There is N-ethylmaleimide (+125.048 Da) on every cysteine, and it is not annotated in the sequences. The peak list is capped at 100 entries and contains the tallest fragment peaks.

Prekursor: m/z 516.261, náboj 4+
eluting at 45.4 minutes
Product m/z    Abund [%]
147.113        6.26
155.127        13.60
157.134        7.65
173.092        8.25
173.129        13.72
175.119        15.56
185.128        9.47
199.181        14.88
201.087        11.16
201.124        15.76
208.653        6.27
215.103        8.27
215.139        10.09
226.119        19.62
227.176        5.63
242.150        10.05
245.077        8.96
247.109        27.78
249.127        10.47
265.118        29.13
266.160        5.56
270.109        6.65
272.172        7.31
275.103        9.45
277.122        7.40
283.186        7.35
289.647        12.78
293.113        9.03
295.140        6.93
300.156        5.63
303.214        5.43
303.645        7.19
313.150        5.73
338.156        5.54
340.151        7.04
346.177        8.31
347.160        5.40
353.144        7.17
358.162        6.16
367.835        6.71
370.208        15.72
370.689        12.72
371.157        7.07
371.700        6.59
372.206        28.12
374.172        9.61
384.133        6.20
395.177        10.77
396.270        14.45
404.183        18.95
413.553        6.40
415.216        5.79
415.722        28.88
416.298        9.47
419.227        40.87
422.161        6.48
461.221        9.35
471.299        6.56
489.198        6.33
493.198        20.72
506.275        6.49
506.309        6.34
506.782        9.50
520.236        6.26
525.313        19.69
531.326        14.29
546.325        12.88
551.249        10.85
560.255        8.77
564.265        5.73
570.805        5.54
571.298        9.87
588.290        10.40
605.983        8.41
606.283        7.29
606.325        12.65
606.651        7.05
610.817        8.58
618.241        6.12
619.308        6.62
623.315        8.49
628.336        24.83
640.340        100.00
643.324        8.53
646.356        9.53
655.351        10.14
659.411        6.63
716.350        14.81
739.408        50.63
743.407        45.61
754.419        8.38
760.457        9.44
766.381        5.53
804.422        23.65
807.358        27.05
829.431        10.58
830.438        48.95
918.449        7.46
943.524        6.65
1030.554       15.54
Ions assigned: 175.119 -> y1 +R, 303.214 -> y2 +K, 416.298 -> y3 +L, 208.653 -> y3(2+), 531.326 -> y4 +D, 646.356 -> y5 +D, 743.407 -> y6 +P, 372.206 -> y6(2+), 830.438 -> y7 +S, 415.722 -> y7(2+), 943.524 -> y8 +I, 1030.554 -> y9 +S, 628.336 -> y11(2+) +PQ, 419.227 -> y11(3+), 422.161 -> b3 +HM(+15.99)H, 493.198 -> b4 +A, 606.283 -> b5 +I, 303.645 -> b5(2+), 347.160 -> b6(2+) +S, 807.358 -> b7 +N, 404.183 -> b7(2+), 560.255 -> b10(2+) +PQS, 570.805 -> y10-H2O(2+), 571.298 -> y10-NH3(2+), 358.162 -> b3-CH4SO, 338.156 -> b6-H2O(2+), 395.177 -> b7-H2O(2+), 551.249 -> b10-H2O(2+), 295.140 -> int. PQS-H2O, 313.150 -> int. PQS
Putative IDs: {"HM(+15.99)HAISNPQSISPDDLKR": "99%"}
Mods: oxidation on M2
Molecular formula: C86H140N28O29S
Calculated monoisotopic mass: 2061.0062 Da
Share of listed intensity explained: 36%
Bonds covered: 14 of 17
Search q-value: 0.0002
Protein match: Nuclear pore complex protein Nup58 (Nup58, Q9VDV3)
Species: Drosophila melanogaster
Measured neutral mass: 2061.015 Da
Order taken from the database: H1-H3, P8-Q9

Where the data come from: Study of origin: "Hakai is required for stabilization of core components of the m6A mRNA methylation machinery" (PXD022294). Biological source: Drosophila melanogaster. The sample: strain: S2R+; material: cells; silac mix: Hakai knockdown (heavy) vs lacZ control knockdown (light), forward. enzyme=trypsin. MS instrument: Q Exactive Plus | fragmentation: HCD.